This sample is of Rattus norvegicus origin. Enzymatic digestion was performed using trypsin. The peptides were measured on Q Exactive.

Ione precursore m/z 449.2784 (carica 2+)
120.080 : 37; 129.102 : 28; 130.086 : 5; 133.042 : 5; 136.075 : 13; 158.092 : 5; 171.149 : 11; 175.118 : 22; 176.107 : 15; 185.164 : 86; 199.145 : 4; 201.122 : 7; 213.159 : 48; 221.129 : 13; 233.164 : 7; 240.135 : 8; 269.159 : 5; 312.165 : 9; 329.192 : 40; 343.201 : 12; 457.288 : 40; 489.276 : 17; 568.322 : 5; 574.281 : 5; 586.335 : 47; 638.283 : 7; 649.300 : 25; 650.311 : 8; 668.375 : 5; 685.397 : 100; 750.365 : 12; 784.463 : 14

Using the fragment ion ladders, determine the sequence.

The uncharged mass of the precursor at m/z 449.2784 (2+) is 896.542 Da.

From a start of water plus a proton (19.018), the y ions read from the C-terminal end:
y1 175.118: +156.100 = R
y3 329.192: +154.074 = tentatively G + P, order unknown
y4 457.288: +128.096 = K
y5 586.335: +129.047 = E
y6 685.397: +99.062 = V
y7 784.463: +99.066 = V
What is left from the last y ion to MH+: 113.09 = L/I

Together the steps give LVVEK[gap 154.074]R, with each open stretch written as its mass. Any L could be I.

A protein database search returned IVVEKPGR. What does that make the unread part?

- PG: calculated 154.074, observed 154.074
Calculated mass 896.544 Da; observed 896.542 Da.

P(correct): 99%
Peaks accounted for: 685.40 [y6], 185.16 [a2], 213.16 [b2], 586.34 [y5], 457.29 [y4], 329.19 [y3], 175.12 [y1], 784.46 [y7], 343.20 [y6++], 171.15 [int. VV-CO], 312.17 [y3-NH3], 158.09 [y1-NH3], 568.32 [y5-H2O], 668.38 [y6-NH3], 199.15 [int. VV]